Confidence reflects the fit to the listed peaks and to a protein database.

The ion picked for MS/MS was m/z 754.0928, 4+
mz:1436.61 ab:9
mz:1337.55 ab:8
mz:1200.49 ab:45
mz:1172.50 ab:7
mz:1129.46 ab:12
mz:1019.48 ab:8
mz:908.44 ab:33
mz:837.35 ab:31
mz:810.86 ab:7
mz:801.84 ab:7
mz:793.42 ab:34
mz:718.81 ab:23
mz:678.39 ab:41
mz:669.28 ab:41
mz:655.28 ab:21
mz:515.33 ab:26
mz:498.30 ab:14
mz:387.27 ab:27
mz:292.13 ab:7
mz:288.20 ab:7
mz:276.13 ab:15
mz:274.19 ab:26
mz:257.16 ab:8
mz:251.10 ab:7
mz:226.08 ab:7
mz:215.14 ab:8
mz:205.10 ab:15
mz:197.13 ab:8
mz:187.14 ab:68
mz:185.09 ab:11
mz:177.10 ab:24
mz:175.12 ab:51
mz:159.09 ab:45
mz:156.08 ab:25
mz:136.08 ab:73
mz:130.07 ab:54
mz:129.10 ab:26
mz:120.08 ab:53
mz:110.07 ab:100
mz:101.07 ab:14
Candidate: SREYWDYEAHVPSWGNQDDYQLVR
Confidence: 99%
Modifications: none
Chemical formula: C135H185N37O43
Share of listed intensity explained: 68%
Protein: Casein kinase II subunit alpha' (CSNK2A2, P19784)
Location: 21-44
Observed mass: 3012.342 Da
Fragment ions:
- y1, 175.12
- y2, 274.19
- y3, 387.27
- y4, 515.33
- y5, 678.39
- y6, 793.42
- y7, 908.44
- b6, 837.35
- b8, 1129.46
- b9, 1200.49
- b10, 1337.55
- b10++, 669.28
- b11, 1436.61
- b11++, 718.81
- b13++, 810.86
- y2-NH3, 257.16
- y4-NH3, 498.30
- y8-NH3, 1019.48
- b13-H2O++, 801.84
- a9, 1172.50
- PS internal, 185.09
- VP internal, 197.13
- YQ internal, 292.13
- Imm-Q, 101.07
- Imm-H, 110.07
- Imm-Y, 136.08
- Imm-W, 159.09

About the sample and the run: The sample originates from Homo sapiens. Sample details: material: fibroblast cells; treatment: interleukin 1-beta; extract: nuclear protein fraction; method: data-dependent LC-MS/MS, Q Exactive, label-free. Digestion: trypsin. The peptide ions were fragmented by HCD.